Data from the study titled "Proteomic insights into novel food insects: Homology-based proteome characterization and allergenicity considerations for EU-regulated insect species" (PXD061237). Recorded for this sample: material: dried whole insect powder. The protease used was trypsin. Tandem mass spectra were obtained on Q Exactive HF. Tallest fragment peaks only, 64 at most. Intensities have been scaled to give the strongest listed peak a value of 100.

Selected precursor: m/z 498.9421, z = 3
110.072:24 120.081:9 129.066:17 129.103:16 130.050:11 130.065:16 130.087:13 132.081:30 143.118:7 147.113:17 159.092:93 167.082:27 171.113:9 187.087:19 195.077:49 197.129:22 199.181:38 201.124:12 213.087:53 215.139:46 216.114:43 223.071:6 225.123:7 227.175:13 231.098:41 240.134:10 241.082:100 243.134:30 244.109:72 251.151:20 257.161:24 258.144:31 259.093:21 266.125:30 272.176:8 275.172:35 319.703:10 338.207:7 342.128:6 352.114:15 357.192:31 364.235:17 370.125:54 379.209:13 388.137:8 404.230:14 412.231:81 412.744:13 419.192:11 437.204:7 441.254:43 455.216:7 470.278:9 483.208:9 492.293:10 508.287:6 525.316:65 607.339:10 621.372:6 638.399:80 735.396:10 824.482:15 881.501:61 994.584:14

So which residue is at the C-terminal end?
Lysine (K)

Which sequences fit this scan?
1) EEELLGWLIHQK - 99%

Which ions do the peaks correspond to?
241.082 b2-H2O, 159.092 immonium W, 412.231 y3, 638.399 y5, 244.109 int GW, 525.316 y4, 881.501 y7, 370.125 b3-H2O, 215.139 int EL-CO, 441.254 y7^2, 216.114 int GW-CO, 231.098 a2, 199.181 int LL-CO, 275.172 y2, 258.144 y2-NH3, 357.192 int LGW, 243.134 int EL, 266.125 int HQ, 110.072 immonium H, 257.161 y2-H2O, 259.093 b2, 251.151 int IH, 147.113 y1, 364.235 int LIH, 129.103 y1-H2O, 824.482 y6, 994.584 y8, 404.230 y6-NH3^2, 379.209 int IHQ, 412.744 y6^2, 130.087 y1-NH3, 227.175 int LL, 319.703 y5^2, 492.293 int LIHQ, 470.278 int LLGW, 171.113 int LG, 483.208 b4-H2O, 388.137 b3, 225.123 int EL-H2O, 143.118 int LG-CO, 508.287 y4-NH3, 621.372 y5-NH3

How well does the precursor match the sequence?
The deviation from the calculated m/z of 498.9366 is +11.1 ppm.

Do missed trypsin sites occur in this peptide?
None present.

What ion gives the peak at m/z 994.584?
The signal at m/z 994.584 is annotated y8: the last 8 residues (LGWLIHQK), charge 1+.

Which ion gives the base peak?
The peak at m/z 241.082 is the ion b2-H2O, which here means the first 2 residues (EE), charge 1+ after loss of water.